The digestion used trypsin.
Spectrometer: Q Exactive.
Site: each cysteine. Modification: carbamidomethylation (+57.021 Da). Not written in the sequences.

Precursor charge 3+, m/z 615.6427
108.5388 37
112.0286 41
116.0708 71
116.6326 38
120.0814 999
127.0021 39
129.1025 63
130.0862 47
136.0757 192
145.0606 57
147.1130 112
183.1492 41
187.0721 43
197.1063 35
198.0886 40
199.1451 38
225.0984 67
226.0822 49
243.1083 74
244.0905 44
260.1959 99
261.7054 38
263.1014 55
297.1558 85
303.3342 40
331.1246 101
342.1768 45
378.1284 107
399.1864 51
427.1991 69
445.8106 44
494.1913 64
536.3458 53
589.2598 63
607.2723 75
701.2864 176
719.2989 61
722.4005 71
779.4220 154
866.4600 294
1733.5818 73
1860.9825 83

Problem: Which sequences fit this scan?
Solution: QNVFDDFISGGEYLIK 99%

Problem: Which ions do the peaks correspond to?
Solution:
120.0814	imm. F
129.1025	y1-H2O
130.0862	y1-NH3
136.0757	imm. Y
145.0606	SG internal
147.1130	y1
187.0721	GE internal
225.0984	b2-H2O
226.0822	b2-NH3
243.1083	b2
244.0905	GGE internal
260.1959	y2
263.1014	FD internal
331.1246	SGGE internal
342.1768	b3
378.1284	FDD internal
536.3458	y4
701.2864	b6-H2O
719.2989	b6
722.4005	y6
779.4220	y7
866.4600	y8

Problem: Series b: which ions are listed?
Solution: b2, b3 and b6.